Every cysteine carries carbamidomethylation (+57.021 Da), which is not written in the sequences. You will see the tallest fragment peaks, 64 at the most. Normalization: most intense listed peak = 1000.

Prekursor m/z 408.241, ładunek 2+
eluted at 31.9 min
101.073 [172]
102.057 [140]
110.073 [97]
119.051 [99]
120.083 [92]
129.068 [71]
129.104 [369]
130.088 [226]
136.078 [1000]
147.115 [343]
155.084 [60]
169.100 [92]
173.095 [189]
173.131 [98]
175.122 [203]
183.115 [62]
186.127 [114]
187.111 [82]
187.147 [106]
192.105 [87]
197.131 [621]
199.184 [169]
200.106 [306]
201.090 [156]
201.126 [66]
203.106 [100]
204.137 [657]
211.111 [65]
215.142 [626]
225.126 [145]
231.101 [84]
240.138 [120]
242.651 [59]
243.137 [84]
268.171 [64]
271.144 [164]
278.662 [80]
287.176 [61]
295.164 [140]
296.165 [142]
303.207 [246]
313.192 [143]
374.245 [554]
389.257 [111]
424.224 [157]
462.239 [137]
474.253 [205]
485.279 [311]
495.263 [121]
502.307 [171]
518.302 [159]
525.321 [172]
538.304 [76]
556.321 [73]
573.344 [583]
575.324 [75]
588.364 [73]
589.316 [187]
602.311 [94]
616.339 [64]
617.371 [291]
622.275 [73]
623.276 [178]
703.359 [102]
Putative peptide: ELAQAVGK [0.70]; alternatively EIAQAVGK [0.30]
The I/L forms fit the peaks equally well.
Precursor neutral mass: 814.467 Da
Fragment assignments for the first candidate:
* 147.12 = y1
* 204.14 = y2
* 303.21 = y3
* 374.25 = y4
* 502.31 = y5
* 573.34 = y6
* 287.18 = y6^2
* 243.14 = b2
* 129.10 = y1-18
* 130.09 = y1-17
* 186.13 = y2-18
* 187.11 = y2-17
* 485.28 = y5-17
* 556.32 = y6-17
* 278.66 = y6-17^2
* 225.13 = b2-18
* 296.17 = b3-18
* 424.22 = b4-18
* 495.26 = b5-18
* 102.06 = a1
* 215.14 = a2
* 271.14 = int. AQA
* 313.19 = int. LAQ
* 101.07 = imm Q

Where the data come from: Sample details: material: bacterial cells; medium: meat simulation medium; time: exponential growth phase. Digestion of the proteins employed trypsin. Tandem mass spectra were obtained on Q Exactive HF-X by means of HCD fragmentation.